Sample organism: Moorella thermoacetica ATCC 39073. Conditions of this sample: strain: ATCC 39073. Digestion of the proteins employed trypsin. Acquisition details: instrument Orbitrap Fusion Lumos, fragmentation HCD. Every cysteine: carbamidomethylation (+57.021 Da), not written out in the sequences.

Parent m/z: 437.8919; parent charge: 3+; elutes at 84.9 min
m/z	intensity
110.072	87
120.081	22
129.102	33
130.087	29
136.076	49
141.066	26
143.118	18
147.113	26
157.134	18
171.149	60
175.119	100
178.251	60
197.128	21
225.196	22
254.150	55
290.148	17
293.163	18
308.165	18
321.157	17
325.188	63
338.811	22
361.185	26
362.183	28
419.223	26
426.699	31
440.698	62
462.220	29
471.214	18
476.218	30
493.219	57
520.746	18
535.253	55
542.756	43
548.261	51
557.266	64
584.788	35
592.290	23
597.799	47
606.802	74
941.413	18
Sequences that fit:
- VVAGWSLEALTK + a calcium ion in place of two protons (+37.947 Da) (site open) (prob. 40%)
- other (prob. 60%)
Measured neutral mass: 1310.654 Da
Matched peaks: 129.10 [y1-H2O] | 130.09 [y1-NH3] | 147.11 [y1] | 171.15 [a2] | 548.26 [y10-H2O++] | 557.27 [y10++] | 597.80 [y11-H2O++] | 606.80 [y11++]